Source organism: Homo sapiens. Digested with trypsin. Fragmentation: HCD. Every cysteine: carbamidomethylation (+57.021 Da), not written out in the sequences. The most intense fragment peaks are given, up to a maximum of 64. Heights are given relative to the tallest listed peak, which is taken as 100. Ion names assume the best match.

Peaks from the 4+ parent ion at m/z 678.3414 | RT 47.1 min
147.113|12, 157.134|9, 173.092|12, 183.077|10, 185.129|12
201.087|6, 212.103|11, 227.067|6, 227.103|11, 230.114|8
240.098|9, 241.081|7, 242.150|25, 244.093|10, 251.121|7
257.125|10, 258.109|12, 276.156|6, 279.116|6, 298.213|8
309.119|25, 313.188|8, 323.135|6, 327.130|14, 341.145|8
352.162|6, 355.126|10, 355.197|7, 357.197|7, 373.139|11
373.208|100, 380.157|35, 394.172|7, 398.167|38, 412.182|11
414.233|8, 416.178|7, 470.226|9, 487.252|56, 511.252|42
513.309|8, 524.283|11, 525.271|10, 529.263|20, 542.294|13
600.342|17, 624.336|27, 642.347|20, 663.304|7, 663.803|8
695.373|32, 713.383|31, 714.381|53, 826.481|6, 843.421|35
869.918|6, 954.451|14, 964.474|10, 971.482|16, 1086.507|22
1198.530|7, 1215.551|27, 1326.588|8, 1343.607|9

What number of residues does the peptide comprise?
It has 25 residues.

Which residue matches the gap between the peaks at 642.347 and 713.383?
Gap 71.036: alanine (A), residue mass 71.037.

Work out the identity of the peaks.
147.11 y(1)+
276.16 y(2)+
373.21 y(3)+
487.25 y(4)+
714.38 y(6)+
843.42 y(7)+
971.48 y(8)+
1086.51 y(9)+
1215.55 y(10)+
1343.61 y(11)+
201.09 b(2)+
258.11 b(3)+
416.18 b(5)+
529.26 b(6)+
642.35 b(7)+
713.38 b(8)+
355.20 y(3)-H2O+
470.23 y(4)-NH3+
954.45 y(8)-NH3+
1198.53 y(10)-NH3+
1326.59 y(11)-NH3+
663.30 y(11)-H2O++
869.92 y(15)-H2O++
183.08 b(2)-H2O+
240.10 b(3)-H2O+
327.13 b(4)-H2O+
398.17 b(5)-H2O+
511.25 b(6)-H2O+
624.34 b(7)-H2O+
695.37 b(8)-H2O+
173.09 a(2)+
230.11 a(3)+
157.13 AL-CO internal
185.13 AL internal
212.10 NP internal
227.10 PE internal
242.15 LQ internal
244.09 DQ internal
257.13 QQ internal
298.21 ALL internal
313.19 ALQ internal
323.14 NPE-H2O internal
341.15 NPE internal
355.13 QED-H2O internal
373.14 QED internal
414.23 QTAL internal
663.80 y(11)-H2O++ iso1

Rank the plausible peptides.
EAGSALLALQQTALQEDQENINPEK
Chance of being right: 0.99

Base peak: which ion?
m/z: 373.208 | Ion: y(3)+ | Description: the last 3 residues (PEK), charge 1+

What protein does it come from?
Cyclin-A2 (CCNA2, P20248), residues 13 to 37.